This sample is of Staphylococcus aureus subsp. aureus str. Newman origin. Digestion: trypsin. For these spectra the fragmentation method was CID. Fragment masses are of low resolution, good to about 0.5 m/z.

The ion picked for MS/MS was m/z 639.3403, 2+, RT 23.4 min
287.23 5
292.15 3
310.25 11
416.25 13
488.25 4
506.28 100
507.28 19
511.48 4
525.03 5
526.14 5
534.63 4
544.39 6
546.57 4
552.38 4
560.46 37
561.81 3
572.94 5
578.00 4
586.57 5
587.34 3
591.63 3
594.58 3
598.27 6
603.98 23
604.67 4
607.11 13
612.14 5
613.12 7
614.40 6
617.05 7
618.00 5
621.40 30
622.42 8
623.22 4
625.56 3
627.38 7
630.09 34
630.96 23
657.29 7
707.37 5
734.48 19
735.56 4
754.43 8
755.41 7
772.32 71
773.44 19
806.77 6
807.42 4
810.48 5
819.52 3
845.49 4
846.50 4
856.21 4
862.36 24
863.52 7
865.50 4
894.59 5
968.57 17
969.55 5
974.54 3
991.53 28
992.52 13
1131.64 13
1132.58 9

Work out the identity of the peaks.
310.25 y2
506.28 y4
621.40 y5
734.48 y6
991.53 y8
560.46 y9^2+
603.98 y10^2+
287.23 b3
416.25 b4
544.39 b5
772.32 b7
968.57 b9
1131.64 b10
292.15 y2-H2O
845.49 y7-NH3
974.54 y8-NH3
754.43 b7-H2O
630.09 precursor-H2O^2+
507.28 y4 M+1
622.42 y5 M+1
735.56 y6 M+1
773.44 b7 M+1
969.55 b9 M+1
992.52 y8 M+1
1132.58 b10 M+1

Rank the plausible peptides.
ASKEQLDPVYK - near certain

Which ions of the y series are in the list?
y2, y4, y5, y6, y8, y9 and y10.

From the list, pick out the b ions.
b3, b4, b5, b7, b9 and b10.

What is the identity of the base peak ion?
m/z 506.28 is due to y4, that is, the last 4 residues (PVYK), charge 1+.

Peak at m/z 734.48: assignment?
m/z 734.48 is identified as y6, representing the last 6 residues (LDPVYK), charge 1+.